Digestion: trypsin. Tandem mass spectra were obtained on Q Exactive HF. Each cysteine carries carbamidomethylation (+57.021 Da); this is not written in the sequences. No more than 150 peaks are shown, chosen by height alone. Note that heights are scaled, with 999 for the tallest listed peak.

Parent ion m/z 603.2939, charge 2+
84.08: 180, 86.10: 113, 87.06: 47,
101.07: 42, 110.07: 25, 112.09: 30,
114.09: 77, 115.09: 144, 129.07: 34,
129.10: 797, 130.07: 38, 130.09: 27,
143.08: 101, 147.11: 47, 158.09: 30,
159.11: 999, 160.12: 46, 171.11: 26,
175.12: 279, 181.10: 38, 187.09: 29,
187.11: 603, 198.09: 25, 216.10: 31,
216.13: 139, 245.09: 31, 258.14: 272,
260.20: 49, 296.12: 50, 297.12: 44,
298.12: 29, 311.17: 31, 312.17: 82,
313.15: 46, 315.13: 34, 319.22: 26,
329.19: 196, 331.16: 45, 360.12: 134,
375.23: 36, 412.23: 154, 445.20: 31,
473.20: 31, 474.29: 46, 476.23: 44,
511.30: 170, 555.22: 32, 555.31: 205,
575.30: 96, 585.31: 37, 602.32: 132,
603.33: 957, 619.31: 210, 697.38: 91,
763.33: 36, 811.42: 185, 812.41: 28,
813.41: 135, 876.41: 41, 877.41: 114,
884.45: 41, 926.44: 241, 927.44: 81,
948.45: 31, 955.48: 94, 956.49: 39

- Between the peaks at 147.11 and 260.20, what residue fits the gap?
  The distance between the peaks is 113.09, which fits the residue mass of leucine or isoleucine (L/I), 113.08.

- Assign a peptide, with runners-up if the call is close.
  SVAAGSNPM(ox)DLK
Probability correct: 0.99
Also possible: n/a

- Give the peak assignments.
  [(147.11, "y1"), (260.20, "y2"), (375.23, "y3"), (619.31, "y5"), (877.41, "y8"), (948.45, "y9"), (187.11, "b2"), (258.14, "b3"), (129.10, "y1-H2O"), (130.09, "y1-NH3"), (813.41, "y8-CH4SO"), (884.45, "y9-CH4SO"), (955.48, "y10-CH4SO"), (311.17, "b4-H2O"), (159.11, "a2"), (198.09, "int AGS-H2O"), (216.10, "int AGS"), (360.12, "int PM(ox)D"), (473.20, "int PM(ox)DL"), (84.08, "K-NH3 immonium"), (86.10, "L/I immonium"), (87.06, "N immonium"), (160.12, "a2 isotope"), (956.49, "y10-CH4SO isotope")]

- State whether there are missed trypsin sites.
  Zero.